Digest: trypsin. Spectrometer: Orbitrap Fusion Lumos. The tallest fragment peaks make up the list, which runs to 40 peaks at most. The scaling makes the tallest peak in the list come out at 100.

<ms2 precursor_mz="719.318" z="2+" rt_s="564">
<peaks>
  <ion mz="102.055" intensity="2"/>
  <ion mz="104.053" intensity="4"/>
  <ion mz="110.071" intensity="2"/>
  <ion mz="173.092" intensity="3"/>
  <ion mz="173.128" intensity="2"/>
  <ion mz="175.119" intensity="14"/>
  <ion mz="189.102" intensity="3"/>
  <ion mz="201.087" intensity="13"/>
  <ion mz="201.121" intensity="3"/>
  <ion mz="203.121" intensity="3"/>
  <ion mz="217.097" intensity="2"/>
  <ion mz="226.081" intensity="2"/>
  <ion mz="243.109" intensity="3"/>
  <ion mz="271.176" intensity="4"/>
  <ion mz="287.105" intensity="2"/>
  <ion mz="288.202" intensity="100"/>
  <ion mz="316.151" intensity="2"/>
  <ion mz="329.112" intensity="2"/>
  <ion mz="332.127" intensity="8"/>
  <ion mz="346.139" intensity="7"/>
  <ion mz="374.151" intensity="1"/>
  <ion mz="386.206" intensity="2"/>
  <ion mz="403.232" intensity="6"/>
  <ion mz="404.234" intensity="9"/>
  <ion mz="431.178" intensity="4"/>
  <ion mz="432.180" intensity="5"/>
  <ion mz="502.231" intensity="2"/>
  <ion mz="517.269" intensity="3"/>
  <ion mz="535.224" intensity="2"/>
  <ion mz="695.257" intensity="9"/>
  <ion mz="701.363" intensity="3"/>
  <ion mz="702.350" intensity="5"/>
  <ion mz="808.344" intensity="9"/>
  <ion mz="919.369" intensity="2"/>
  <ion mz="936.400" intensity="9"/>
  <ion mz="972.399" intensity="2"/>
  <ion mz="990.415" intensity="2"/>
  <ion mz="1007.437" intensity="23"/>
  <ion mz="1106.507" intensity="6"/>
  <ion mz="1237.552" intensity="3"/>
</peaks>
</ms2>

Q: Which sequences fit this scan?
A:
1. AEMVAQLC[Carbamidomethyl]MNDR - 99%

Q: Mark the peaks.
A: 102.06 E immonium; 104.05 M immonium; 173.09 a2; 175.12 y1; 201.09 b2; 332.13 b3; 502.23 b5; 535.22 y4; 695.26 y5; 808.34 y6; 919.37 y7-NH3; 936.40 y7; 990.42 y8-NH3; 1007.44 y8; 1106.51 y9; 1237.55 y10

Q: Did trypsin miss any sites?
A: There are none.

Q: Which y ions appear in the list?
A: y1, y4, y5, y6, y7, y8, y9 and y10.